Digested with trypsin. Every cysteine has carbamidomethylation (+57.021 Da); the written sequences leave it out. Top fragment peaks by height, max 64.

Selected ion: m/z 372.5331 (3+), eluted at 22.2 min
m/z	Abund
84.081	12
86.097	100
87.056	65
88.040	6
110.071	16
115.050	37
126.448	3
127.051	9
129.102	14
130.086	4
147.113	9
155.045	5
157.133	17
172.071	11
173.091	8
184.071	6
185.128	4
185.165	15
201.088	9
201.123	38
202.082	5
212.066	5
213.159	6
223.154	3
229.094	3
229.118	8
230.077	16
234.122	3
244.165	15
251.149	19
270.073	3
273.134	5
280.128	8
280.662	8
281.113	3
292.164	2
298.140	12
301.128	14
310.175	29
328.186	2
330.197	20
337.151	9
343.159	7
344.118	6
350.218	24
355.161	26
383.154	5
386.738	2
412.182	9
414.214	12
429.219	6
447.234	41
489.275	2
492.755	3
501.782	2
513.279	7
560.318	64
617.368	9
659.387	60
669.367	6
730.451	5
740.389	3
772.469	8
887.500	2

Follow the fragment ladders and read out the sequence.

From precursor m/z 372.5331 and charge 3+, the neutral mass comes to 1114.577 Da.

Take water plus a proton (19.018) as the start and read the y series from the C-terminus:
y1 147.113: +128.095 = K
y2 310.175: +163.062 = Y
y3 447.234: +137.059 = H
y4 560.318: +113.084 = L/I
y5 659.387: +99.069 = V
y6 772.469: +113.082 = L/I
y7 887.500: +115.031 = D
Step from the final y ion to the whole peptide (MH+): 228.08 = possibly M + P, or N + N (order not shown)

Take a proton (1.007) as the start and read the b series from the N-terminus:
b? 115.050: +114.043 = perhaps N, or G + G
b? 229.094: +114.044 = N
b? 344.118: +115.024 = D

Result: {114.043}NDLVLHYK, incomplete where a mass is shown. Mass does not tell L from I, so L stands for either.

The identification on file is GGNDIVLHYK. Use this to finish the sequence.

- GG: calculated 114.043, observed 114.043
Total: 1114.577 Da calculated, 1114.577 Da from the precursor.

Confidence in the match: 99%
Labelled peaks:
  86.097 L/I immonium
  87.056 a2
  560.318 y4
  659.387 y5
  447.234 y3
  201.123 int. DI-CO
  115.050 b2
  310.175 y2
  350.218 int. VLH
  330.197 y5^2
  251.149 int. LH
  110.071 H immonium
  230.077 int. ND
  185.165 int. IV-CO
  301.128 int. HY
  129.102 y1-H2O
  414.214 int. LHY
  84.081 K-NH3 immonium
  172.071 int. GN
  147.113 y1
  229.118 int. DI
  772.469 y6
  280.662 y4^2
  513.279 int. VLHY
  343.159 int. NDI
  88.040 D immonium
  344.118 b4
  213.159 int. IV
  202.082 int. ND-CO
  273.134 int. HY-CO
  212.066 b3-NH3
  130.086 y1-NH3
  492.755 y8-NH3^2
  223.154 int. LH-CO
  229.094 b3
  328.186 int. DIV
  887.500 y7
  386.738 y6^2
  292.164 y2-H2O